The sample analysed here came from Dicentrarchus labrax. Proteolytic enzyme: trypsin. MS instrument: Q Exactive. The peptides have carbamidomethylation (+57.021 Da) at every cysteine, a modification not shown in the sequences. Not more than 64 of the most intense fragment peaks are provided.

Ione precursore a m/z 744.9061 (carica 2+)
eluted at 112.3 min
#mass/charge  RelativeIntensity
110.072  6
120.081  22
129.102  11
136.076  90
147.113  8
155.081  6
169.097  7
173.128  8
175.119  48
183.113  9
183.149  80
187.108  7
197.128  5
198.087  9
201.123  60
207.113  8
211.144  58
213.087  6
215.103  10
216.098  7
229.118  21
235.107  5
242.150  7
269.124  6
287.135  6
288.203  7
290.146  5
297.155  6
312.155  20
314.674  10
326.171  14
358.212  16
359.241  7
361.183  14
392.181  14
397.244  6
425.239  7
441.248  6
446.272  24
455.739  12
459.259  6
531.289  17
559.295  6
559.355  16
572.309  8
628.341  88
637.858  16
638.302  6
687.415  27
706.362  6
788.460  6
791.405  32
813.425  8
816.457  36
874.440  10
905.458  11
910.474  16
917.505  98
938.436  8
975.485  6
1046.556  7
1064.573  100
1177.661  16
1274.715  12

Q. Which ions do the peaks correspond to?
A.
- y1, 175.119
- y2, 288.203
- y3, 359.241
- y4, 446.272
- y5, 559.355
- y6, 687.415
- y7, 816.457
- y8, 917.505
- y8^2, 459.259
- y9, 1064.573
- y10, 1177.661
- y11, 1274.715
- y11^2, 637.858
- b2, 215.103
- b3, 312.155
- b4, 425.239
- b5, 572.309
- y9-18, 1046.556
- a2, 187.108
- a4, 397.244
- int(DPL), 326.171
- int(PLF), 358.212
- imm(F), 120.081

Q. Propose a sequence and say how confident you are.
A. VDPLFTEQLSAIR
Match probability: 0.99
Probably mixed in: DLYANTVLSGGTTM[Oxidation]YPGIADR, charge 3, m/z 744.36; its peaks: b2 229.118, y2 290.146, y3 361.183, b3 392.181, y5 531.289, y6 628.341, y7 791.405, y8 938.436